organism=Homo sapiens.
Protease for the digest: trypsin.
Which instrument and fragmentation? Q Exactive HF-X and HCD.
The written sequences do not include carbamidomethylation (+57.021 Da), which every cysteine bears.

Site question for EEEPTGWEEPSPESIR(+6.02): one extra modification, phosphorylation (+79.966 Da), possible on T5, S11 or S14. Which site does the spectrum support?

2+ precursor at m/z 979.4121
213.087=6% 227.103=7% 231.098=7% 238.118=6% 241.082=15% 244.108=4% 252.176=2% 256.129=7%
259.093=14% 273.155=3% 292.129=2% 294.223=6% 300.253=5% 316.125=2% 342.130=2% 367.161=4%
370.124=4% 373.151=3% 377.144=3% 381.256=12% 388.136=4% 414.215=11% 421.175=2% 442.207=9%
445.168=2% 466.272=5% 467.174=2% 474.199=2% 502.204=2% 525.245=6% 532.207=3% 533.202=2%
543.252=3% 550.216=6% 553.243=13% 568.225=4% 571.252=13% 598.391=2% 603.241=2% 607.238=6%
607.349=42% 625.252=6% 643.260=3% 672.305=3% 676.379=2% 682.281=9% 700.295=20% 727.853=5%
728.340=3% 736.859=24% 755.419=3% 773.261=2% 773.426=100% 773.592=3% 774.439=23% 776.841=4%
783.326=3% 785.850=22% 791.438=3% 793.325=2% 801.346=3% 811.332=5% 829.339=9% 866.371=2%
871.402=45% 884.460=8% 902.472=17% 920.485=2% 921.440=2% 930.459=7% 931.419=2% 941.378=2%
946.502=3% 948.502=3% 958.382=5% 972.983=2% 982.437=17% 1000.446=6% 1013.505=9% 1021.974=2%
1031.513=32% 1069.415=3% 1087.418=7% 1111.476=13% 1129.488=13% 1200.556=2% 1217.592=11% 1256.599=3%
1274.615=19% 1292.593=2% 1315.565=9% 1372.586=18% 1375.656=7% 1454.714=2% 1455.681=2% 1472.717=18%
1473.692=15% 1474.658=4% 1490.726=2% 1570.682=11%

Putting the modification on S11 matches y3 at 381.256 and y5 at 607.349; putting it on S14 does not. The ions y7 at 871.402, y9 at 1129.488 and y11 at 1372.586 fit S11 and not T5. The position is S11, as in EEEPTGWEEPS(+79.97)PESIR(+6.02).

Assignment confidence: confident, 99%
Assignments:
227.10,int EP
231.10,a2
238.12,int PTG-H2O
241.08,b2-H2O
244.11,int GW
256.13,int PTG
259.09,b2
294.22,y2
370.12,b3-H2O
373.15,int GWE
381.26,y3
388.14,b3
442.21,int PTGW
467.17,b4-H2O
474.20,int TGWE
568.23,b5-H2O
571.25,int PTGWE
607.35,y5
625.25,b6-H2O
643.26,b6
676.38,y6-H3PO4
700.30,int PTGWEE
736.86,y13-H3PO4^2
773.43,y7-H3PO4
776.84,y13-H2O^2
785.85,y13^2
801.35,a7
811.33,b7-H2O
829.34,b7
871.40,y7
902.47,y8-H3PO4
958.38,b8
982.44,y8-H2O
1000.45,y8
1031.51,y9-H3PO4
1069.42,b9-H2O
1087.42,b9
1111.48,y9-H2O
1129.49,y9
1217.59,y10-H3PO4
1274.62,y11-H3PO4
1315.57,y10
1372.59,y11
1375.66,y12-H3PO4
1472.72,y13-H3PO4
1570.68,y13